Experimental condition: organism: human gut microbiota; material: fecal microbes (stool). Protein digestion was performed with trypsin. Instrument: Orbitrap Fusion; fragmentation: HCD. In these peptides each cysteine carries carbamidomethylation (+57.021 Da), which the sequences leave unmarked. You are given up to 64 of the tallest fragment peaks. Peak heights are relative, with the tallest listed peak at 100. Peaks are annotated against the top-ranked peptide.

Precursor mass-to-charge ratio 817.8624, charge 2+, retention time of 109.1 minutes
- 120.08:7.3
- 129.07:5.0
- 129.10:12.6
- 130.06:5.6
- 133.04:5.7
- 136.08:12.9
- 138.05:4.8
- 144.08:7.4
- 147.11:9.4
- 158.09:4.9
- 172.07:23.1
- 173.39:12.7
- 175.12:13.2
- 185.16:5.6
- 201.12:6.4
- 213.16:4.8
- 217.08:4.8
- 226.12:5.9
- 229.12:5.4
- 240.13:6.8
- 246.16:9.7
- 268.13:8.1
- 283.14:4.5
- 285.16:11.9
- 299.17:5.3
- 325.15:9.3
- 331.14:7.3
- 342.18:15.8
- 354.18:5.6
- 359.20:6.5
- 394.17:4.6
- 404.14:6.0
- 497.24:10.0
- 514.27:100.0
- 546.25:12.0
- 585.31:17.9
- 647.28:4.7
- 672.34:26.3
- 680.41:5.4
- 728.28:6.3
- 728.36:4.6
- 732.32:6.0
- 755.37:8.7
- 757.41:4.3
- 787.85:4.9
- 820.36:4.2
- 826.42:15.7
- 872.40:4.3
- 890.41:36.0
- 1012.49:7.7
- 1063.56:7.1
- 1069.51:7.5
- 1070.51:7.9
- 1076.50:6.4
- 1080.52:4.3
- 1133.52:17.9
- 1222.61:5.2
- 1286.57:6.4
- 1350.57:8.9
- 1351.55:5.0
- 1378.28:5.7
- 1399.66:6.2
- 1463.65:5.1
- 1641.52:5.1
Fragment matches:
| m/z | ion |
|---|---|
| 175.12 | y1 +R |
| 246.16 | y2 +A |
| 514.27 | y5 +PGN |
| 585.31 | y6 +A |
| 672.34 | y7 +S |
| 890.41 | y9 +AM[+15.9949] |
| 1076.50 | y10 +W |
| 1133.52 | y11 +G |
| 647.28 | y12++ +C |
| 1350.57 | y13 +G |
| 1463.65 | y14 +L |
| 732.32 | y14++ |
| 172.07 | b1 +[+43.0058]-Q |
| 285.16 | b2 +L |
| 342.18 | b3 +G |
| 158.09 | y1-NH3 |
| 497.24 | y5-NH3 |
| 755.37 | y8-CH4SO |
| 826.42 | y9-CH4SO |
| 872.40 | y9-H2O |
| 1012.49 | y10-CH4SO |
| 1069.51 | y11-CH4SO |
| 1286.57 | y13-CH4SO |
| 1399.66 | y14-CH4SO |
| 268.13 | b2-NH3 |
| 325.15 | b3-NH3 |
| 728.28 | b6-NH3 |
| 144.08 | a1 |
| 226.12 | internal APG |
| 331.14 | internal LGC |
| 404.14 | internal CGW |
| 133.04 | Imm-C(cam) |
| 1070.51 | y11-CH4SO isotope |
Peptide call: [+43.0058]-QLGCGWAM[+15.9949]SAPGNAR, 0.90
Modified residues: carbamylation on the N-terminus and oxidation on M8 | Elemental formula: C66H103N23O22S2 | Calculated mass: 1633.7089 Da | Share of listed intensity explained: 69% | Bond coverage: 11 of 14 | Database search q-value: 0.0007 | Order not shown by the fragments: A7-M8, P11-N13